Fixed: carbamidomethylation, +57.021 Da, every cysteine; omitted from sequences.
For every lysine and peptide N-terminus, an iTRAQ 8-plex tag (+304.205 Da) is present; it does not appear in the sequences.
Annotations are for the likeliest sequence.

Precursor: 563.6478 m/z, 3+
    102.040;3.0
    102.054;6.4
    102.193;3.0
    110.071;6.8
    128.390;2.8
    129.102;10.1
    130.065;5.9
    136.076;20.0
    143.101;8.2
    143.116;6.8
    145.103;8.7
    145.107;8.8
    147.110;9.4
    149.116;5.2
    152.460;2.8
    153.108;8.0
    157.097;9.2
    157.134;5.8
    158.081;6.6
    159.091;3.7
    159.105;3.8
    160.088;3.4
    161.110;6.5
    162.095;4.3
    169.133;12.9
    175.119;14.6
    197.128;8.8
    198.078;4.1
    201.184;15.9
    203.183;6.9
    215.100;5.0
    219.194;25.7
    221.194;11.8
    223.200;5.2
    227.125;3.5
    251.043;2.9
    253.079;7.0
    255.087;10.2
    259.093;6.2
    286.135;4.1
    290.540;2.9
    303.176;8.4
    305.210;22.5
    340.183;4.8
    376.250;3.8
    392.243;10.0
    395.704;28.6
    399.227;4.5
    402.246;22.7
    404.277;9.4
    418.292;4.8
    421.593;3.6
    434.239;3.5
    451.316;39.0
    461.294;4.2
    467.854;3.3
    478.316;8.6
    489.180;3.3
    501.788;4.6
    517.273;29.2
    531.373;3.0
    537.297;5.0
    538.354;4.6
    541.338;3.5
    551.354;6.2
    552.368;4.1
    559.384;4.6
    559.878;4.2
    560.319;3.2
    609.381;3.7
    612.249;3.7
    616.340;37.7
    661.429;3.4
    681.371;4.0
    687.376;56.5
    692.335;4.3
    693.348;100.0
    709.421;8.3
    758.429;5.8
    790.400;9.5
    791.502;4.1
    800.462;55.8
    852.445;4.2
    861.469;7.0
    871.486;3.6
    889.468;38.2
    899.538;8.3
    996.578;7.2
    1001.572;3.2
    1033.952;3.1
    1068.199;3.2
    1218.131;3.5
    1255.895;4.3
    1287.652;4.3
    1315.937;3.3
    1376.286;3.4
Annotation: y1 (175.119); y3 (303.176); y4 (402.246); y5 (517.273); y6 (616.340); y7 (687.376); y8 (800.462); y10 (996.578); b1 (392.243); b3 (693.348); b4 (790.400); b5 (889.468); a5 (861.469); internal-PV-CO (169.133); internal-PV (197.128); internal-VD (215.100); W immonium (159.091); intact tag (305.210)
Possible identities:
  SWDPVLAVDVAGR (99%)
PTMs: only the fixed ones
Monoisotopic mass: 1687.9200 Da
Explained intensity: 47%
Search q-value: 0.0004
Observed mass: 1687.922 Da

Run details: Organism: Phaeodactylum tricornutum. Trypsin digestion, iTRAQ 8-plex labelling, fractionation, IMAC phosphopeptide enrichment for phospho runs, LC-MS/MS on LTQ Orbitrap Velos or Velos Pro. Experimental condition: material: cells. Digestion protease: trypsin. Data were collected on LTQ Orbitrap Velos.